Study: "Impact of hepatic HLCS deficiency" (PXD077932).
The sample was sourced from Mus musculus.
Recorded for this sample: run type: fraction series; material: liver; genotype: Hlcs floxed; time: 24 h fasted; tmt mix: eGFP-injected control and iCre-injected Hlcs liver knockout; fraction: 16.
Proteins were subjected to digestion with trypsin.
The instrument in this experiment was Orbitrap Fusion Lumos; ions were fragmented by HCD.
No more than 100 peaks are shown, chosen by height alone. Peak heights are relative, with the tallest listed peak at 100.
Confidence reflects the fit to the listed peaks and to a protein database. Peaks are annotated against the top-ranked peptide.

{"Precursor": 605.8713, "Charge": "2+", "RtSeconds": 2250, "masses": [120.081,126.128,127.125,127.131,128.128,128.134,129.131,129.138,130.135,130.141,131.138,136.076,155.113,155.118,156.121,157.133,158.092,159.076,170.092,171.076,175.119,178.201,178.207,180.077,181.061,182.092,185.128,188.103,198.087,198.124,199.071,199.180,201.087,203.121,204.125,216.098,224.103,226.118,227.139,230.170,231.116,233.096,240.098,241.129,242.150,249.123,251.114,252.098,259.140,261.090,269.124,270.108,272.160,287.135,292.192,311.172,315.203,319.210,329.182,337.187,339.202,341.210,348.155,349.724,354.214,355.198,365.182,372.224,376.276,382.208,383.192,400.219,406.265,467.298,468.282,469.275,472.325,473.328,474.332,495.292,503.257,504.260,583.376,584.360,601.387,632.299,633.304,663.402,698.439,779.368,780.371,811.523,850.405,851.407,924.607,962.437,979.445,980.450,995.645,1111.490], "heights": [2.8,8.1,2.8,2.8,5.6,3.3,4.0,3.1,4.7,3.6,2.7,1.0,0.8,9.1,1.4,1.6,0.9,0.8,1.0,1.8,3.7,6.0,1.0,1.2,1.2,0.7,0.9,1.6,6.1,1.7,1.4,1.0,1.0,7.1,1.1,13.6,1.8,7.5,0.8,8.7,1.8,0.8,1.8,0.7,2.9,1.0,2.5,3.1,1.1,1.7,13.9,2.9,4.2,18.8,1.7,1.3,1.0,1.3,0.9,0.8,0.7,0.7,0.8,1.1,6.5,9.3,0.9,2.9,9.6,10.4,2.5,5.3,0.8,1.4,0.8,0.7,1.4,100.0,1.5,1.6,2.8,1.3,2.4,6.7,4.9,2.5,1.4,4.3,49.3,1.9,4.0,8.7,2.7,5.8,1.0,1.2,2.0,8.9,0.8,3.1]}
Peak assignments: 473.328 -> y2 | 698.439 -> y4 | 287.135 -> b3 | 269.124 -> b3-H2O | 216.098 -> b2 | 382.208 -> b4-H2O | 376.276 -> y1 | 230.170 -> whole tag | 811.523 -> y5 | 126.128 -> tag reporter | 226.118 -> internal PQ | 584.360 -> y3-NH3 | 198.087 -> b2-H2O | 128.128 -> tag reporter | 400.219 -> b4 | 601.387 -> y3 | 130.135 -> tag reporter | 272.160 -> internal SAI | 129.131 -> tag reporter | 130.141 -> tag reporter | 128.134 -> tag reporter | 129.138 -> tag reporter | 372.224 -> a4 | 270.108 -> b3-NH3 | 127.131 -> tag reporter | 127.125 -> tag reporter | 131.138 -> tag reporter | 383.192 -> b4-NH3 | 583.376 -> y3-H2O | 198.124 -> internal PQ-CO | 157.133 -> internal AI-CO | 495.292 -> b5-H2O | 188.103 -> a2 | 474.332 -> y2 M+1 | 199.071 -> b2-NH3 | 349.724 -> y4++ | 259.140 -> a3 | 924.607 -> y6 | 185.128 -> internal AI | 995.645 -> y7 | 406.265 -> y5++ | 159.076 -> internal SA | 339.202 -> internal LPQ | 341.210 -> y4-NH3++
Candidate sequences:
#1 QSAILPQPK[TMT6plex]	firm, 99%
Elemental formula: C52[13C]4H96N13[15N]O15 | Precursor error: -0.3 ppm | Bond coverage: 7 of 8 | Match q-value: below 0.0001 | Observed mass: 1209.728 Da